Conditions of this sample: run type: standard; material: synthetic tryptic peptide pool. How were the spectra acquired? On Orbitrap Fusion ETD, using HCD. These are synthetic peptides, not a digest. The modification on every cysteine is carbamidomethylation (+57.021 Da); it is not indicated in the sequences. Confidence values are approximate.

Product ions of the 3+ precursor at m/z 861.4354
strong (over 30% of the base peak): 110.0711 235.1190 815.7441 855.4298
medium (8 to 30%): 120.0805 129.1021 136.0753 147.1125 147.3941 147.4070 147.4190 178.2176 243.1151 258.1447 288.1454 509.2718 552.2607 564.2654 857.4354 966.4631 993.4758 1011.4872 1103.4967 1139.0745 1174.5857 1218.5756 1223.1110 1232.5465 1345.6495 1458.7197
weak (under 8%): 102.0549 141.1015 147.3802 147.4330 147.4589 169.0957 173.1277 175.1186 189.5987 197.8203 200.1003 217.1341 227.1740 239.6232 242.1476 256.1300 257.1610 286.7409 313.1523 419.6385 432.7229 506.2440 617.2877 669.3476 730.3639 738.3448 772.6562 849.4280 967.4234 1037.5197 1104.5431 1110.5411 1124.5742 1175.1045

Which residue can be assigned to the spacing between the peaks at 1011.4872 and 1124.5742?
That is a gap of 113.0870, so it matches leucine or isoleucine (L/I) (residue mass 113.0841).

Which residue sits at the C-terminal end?
Lysine, i.e. K.

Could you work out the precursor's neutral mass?
2581.284 Da, obtained as 3 × (m/z − 1.00728).

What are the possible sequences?
PAGSLHFTAEILLEHDINDSFQK
P(correct): 0.99

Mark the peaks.
y1 at 147.1125; y4 at 509.2718; y6 at 738.3448; y8 at 966.4631; y9 at 1103.4967; y9 2+ at 552.2607; y10 at 1232.5465; y11 at 1345.6495; y12 at 1458.7197; b2 at 169.0957; b4 at 313.1523; b10 at 1011.4872; b10 2+ at 506.2440; b11 at 1124.5742; b19 2+ at 1037.5197; b22 2+ at 1218.5756; y1-H2O at 129.1021; y2-H2O at 257.1610; y2-NH3 at 258.1447; b9-H2O 2+ at 432.7229; b10-H2O at 993.4758; b16-H2O 2+ at 857.4354; a2 at 141.1015; p-H2O 3+ at 855.4298; internal-IL at 227.1740; immonium E at 102.0549; immonium H at 110.0711; immonium F at 120.0805